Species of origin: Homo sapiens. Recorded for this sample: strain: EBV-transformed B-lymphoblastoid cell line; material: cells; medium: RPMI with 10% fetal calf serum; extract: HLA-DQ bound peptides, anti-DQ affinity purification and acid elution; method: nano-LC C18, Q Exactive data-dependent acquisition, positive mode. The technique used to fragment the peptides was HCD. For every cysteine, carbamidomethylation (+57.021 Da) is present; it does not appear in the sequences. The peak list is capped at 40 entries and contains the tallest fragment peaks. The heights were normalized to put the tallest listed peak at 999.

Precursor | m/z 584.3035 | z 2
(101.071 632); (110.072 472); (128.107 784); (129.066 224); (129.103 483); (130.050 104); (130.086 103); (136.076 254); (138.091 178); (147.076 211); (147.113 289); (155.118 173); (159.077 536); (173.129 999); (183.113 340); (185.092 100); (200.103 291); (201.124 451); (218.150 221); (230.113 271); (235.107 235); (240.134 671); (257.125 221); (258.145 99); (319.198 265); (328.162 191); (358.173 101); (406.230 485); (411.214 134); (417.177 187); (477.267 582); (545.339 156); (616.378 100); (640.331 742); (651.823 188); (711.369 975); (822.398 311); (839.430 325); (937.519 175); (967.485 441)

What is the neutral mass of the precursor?
Multiplying (m/z − 1.00728) by 2 gives a neutral mass of 1166.592 Da.

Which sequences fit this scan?
VTGAQAYASTAK
Match confidence: almost certain

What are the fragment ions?
y1 147.113
y2 218.150
y3 319.198
y4 406.230
y5 477.267
y6 640.331
y7 711.369
y8 839.430
y10 967.485
b2 201.124
b3 258.145
y1-H2O 129.103
y1-NH3 130.086
y8-NH3 822.398
y8-H2O²⁺ 411.214
b2-H2O 183.113
b3-H2O 240.134
a2 173.129
GA internal 129.066
TG internal 159.077
AQ internal 200.103
TGA internal 230.113
AY internal 235.107
GAQ internal 257.125
GAQA internal 328.162
TGAQ internal 358.173
Q immonium 101.071
Y immonium 136.076

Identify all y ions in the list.
y1, y2, y3, y4, y5, y6, y7, y8 and y10.

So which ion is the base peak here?
The peak at m/z 173.129 is a2: the first 2 residues (VT), charge 1+, minus CO.